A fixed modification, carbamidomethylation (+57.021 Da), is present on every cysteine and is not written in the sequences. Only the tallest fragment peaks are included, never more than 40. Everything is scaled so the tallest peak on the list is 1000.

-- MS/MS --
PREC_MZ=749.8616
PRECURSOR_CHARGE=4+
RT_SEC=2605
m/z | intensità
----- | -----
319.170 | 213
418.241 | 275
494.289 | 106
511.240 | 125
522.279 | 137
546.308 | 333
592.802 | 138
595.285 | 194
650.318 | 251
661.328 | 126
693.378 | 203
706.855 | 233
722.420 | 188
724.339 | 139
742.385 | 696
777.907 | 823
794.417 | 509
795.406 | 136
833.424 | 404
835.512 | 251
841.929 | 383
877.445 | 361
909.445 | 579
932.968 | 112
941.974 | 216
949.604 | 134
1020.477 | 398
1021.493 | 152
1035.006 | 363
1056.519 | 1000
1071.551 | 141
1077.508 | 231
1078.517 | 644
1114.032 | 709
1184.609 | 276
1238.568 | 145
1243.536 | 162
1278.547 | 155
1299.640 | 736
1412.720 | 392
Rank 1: GFAFVTM[+15.9949]ASGEEAQAAIDKFDTFQVSGR
Match confidence: 99%
Runners-up: none
Chemical formula: C132H198N34O44S
Calculated monoisotopic mass: 2995.4022 Da
Error: +5.0 ppm
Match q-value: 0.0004
Precursor neutral mass: 2995.417 Da
Order not fixed by the main ion series: G1-V5, T6-M7, G10-E11, S26-R28
Fragment matches: 319.170 y3; 418.241 y4; 522.279 b5; 546.308 y5; 592.802 y10²⁺; 650.318 y11²⁺; 693.378 y6; 706.855 y12²⁺; 742.385 y13²⁺; 777.907 y14²⁺; 794.417 y7; 833.424 y15-NH3²⁺; 841.929 y15²⁺; 877.445 y16²⁺; 909.445 y8; 932.968 y17-H2O²⁺; 941.974 y17²⁺; 1035.006 y19²⁺; 1056.519 y9; 1078.517 y20²⁺; 1114.032 y21²⁺; 1184.609 y10; 1243.536 b12; 1299.640 y11; 1412.720 y12

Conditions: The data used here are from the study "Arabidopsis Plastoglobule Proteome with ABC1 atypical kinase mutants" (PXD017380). Organism: Arabidopsis thaliana. The sample: strain: Col-0; time: 2.5 weeks growth; medium: soil, 16 hour photoperiod. The peptides result from digestion with trypsin. Spectrometer: Q Exactive.